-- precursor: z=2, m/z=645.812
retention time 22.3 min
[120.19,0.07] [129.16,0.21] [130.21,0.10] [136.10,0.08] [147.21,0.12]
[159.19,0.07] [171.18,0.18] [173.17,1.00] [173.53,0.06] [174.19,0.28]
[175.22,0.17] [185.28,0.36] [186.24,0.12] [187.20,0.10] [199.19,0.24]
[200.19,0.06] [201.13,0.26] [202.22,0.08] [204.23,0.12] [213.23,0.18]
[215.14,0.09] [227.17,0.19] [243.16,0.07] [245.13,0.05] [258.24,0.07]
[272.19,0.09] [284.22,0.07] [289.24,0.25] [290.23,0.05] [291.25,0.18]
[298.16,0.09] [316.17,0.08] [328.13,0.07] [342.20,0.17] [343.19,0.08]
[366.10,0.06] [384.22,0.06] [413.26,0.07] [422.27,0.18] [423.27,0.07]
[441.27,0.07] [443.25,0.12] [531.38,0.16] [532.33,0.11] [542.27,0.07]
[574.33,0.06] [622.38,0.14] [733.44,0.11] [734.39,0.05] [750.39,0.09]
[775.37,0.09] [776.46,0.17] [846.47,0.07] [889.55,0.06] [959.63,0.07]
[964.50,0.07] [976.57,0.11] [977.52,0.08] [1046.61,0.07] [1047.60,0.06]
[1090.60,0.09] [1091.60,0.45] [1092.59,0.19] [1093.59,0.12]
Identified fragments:
a2	173.17
b2	201.13
y2	289.24
y4	531.38
y2-17	272.19
y6	775.37
y9	1090.60
b3-18	298.16
b3	316.17
Potential peptides:
#1 TVDSLEDLENR | almost certain, 99%
PTMs: none | Molecular formula: C52H87N15O23 | Intensity explained: 25% | Backbone bonds with an ion: 5 of 10 | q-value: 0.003 | Taxon: Apis mellifera | Order not shown by the fragments: T1-V2, S4-L5, E6-D7, L8-E9, N10-R11

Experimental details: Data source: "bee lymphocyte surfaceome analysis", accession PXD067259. This sample is of Apis mellifera origin. Sample conditions: material: hemocytes; extract: cell-surface tryptic shaving peptides. Digest: trypsin. Tandem mass spectra were obtained on Orbitrap Exploris 240 by means of HCD fragmentation. The fragment scans are low resolution (about ±0.5 m/z).